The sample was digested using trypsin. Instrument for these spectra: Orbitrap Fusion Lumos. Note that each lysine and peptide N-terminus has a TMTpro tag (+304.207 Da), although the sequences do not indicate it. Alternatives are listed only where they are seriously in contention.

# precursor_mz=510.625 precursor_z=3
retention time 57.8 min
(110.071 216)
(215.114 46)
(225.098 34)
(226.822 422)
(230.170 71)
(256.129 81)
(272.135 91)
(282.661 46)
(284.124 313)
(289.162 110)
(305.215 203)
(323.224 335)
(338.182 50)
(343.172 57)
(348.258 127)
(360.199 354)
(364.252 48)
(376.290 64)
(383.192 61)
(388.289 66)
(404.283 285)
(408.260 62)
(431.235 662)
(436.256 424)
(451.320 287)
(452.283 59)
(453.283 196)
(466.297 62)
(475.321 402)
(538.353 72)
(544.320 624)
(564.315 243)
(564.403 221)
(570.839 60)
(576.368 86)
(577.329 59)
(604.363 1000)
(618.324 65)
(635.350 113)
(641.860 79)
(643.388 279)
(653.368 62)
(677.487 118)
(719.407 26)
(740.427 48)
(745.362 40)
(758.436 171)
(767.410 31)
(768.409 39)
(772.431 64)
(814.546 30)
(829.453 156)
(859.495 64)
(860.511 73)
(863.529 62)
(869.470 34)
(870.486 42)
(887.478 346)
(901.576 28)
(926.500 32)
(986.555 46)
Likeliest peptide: VAEPGEVLAAGGR
Probability: 99%
Mods: only the fixed ones; Theoretical neutral mass: 1528.8534 Da; Share of listed intensity explained: 57%; Bonds covered: 10 of 12; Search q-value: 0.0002; Neutral mass: 1528.853 Da
Ion assignments: b3 604.363, y5 431.235, y6 544.320, b2 475.321, y4 360.199, b6 887.478, int. EPG 284.124, b1 404.283, y7 643.388, tag ion 305.215, b5 758.436, y9 829.453, y3 289.162, y3-17 272.135, a3 576.368, y8 772.431, a1 376.290, int. PGEV 383.192, y4-17 343.172, b5-18 740.427, y2-17 215.114, b7 986.555, b6-18 869.470, y10 926.500